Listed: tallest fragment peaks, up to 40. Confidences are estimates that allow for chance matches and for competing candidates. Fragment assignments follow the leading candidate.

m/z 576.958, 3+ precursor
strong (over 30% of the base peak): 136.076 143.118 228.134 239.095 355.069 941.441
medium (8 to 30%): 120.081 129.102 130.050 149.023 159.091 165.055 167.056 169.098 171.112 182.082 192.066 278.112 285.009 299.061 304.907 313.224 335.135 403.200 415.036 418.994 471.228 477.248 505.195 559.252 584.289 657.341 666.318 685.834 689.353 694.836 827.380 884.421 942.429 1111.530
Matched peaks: 584.289 -> y5, 827.380 -> y7, 884.421 -> y8, 941.441 -> y9, 471.228 -> y9^2, 1111.530 -> y11, 666.318 -> y13^2, 694.836 -> y14^2, 171.112 -> b2, 228.134 -> b3, 657.341 -> b8-H2O, 143.118 -> a2, 278.112 -> int. GGY, 335.135 -> int. GGYG, 136.076 -> imm Y, 159.091 -> imm W
Peptide call: LGGLGGYGLGGGWKGHGW, probability 0.99
Modifications: none
Calculated monoisotopic mass: 1727.8532 Da
Intensity explained: 42%
Bonds covered: 9 of 17
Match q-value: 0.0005
Protein match: Uncharacterized protein (HERILL_LOCUS12821, A0A7R8YZU6)
Taxon: Hermetia illucens
Neutral mass: 1727.852 Da
Residues the ladder does not order: L1-G2, G6-Y7, G8-L9, G12-W13, K14-W18

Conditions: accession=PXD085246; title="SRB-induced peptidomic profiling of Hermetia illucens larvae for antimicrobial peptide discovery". Sample: Hermetia illucens. Recorded for this sample: material: whole larvae; time: fifth-instar larvae, 24 h after challenge; treatment: untreated control; extract: 8 M urea lysate, ultrafiltration filtrate (peptides). These peptides were analyzed without prior protease digestion. The spectra come from Q Exactive HF-X, and fragmentation was by HCD.